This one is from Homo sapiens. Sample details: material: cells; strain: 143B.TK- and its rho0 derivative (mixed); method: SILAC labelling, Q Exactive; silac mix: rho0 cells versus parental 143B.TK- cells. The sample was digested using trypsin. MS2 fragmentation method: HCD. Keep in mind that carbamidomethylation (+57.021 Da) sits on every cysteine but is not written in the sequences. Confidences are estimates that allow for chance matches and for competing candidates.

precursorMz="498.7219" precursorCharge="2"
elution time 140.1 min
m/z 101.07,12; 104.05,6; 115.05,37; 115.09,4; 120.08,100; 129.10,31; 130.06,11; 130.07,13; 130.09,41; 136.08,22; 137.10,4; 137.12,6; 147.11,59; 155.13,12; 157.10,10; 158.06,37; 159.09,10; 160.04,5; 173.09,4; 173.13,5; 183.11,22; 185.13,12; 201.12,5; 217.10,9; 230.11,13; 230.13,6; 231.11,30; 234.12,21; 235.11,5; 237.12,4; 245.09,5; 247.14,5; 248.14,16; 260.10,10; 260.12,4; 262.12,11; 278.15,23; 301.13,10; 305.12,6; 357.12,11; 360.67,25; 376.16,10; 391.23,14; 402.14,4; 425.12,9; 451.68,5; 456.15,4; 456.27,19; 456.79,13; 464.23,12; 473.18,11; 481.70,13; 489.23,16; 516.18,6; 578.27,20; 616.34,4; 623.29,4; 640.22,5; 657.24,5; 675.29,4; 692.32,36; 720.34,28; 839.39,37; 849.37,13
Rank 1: [+43.0058]-NFNNWMK (99%)
PTMs: carbamylation on the N-terminus | Calculated monoisotopic mass: 995.4283 Da | Error: +0.9 ppm | Share of listed intensity explained: 51% | Residues the ladder does not order: none
Peaks accounted for: 147.11: y1, 278.15: y2, 464.23: y3, 578.27: y4, 692.32: y5, 839.39: y6, 158.06: b1, 305.12: b2, 129.10: y1-H2O, 130.09: y1-NH3, 675.29: y5-NH3, 402.14: b3-NH3, 516.18: b4-NH3, 130.06: a1, 234.12: FN-CO internal, 262.12: FN internal, 301.13: NW internal, 376.16: FNN internal, 104.05: immonium M, 120.08: immonium F, 159.09: immonium W